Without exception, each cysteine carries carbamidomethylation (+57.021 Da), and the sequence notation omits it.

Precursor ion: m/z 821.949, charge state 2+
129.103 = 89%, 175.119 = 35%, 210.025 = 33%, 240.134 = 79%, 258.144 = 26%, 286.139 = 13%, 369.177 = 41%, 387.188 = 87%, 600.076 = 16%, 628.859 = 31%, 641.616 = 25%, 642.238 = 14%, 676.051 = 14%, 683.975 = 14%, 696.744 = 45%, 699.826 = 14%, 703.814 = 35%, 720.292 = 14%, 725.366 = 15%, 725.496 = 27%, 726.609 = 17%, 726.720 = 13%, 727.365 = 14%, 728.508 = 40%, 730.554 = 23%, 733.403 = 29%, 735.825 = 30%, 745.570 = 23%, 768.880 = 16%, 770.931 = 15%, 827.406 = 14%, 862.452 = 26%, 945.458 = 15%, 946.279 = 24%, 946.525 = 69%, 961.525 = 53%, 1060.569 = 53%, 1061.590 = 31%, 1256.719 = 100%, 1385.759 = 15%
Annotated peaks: 733.403 y6 | 862.452 y7 +E | 961.525 y8 +V | 1060.569 y9 +V | 1256.719 y11 +PV | 628.859 y11^2 | 1385.759 y12 +E | 258.144 b2 +EK | 387.188 b3 +E | 129.103 y1-H2O | 240.134 b2-H2O | 369.177 b3-H2O
Peptide call: EKEPVVVETVEEKK
Confidence in the match: fairly confident, 90%
Modified residues: none
Molecular formula: C72H123N17O26
Matched intensity: 49%
Bonds covered: 6 of 13
Source protein: Large ribosomal subunit protein mL50 (MRPL50, Q8N5N7)
Residues: 33-46
Species: Homo sapiens
Measured neutral mass: 1641.883 Da

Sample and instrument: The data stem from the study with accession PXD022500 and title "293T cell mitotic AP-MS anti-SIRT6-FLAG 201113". The origin of the sample is Homo sapiens. The sample: strain: HEK293T; material: cells; treatment: paclitaxel (mitotic arrest); time: mitosis; medium: DMEM with 10% fetal bovine serum; extract: anti-FLAG immunoprecipitation, in-gel digest. Digestion of the proteins employed trypsin. Which instrument and fragmentation? Q Exactive HF and HCD.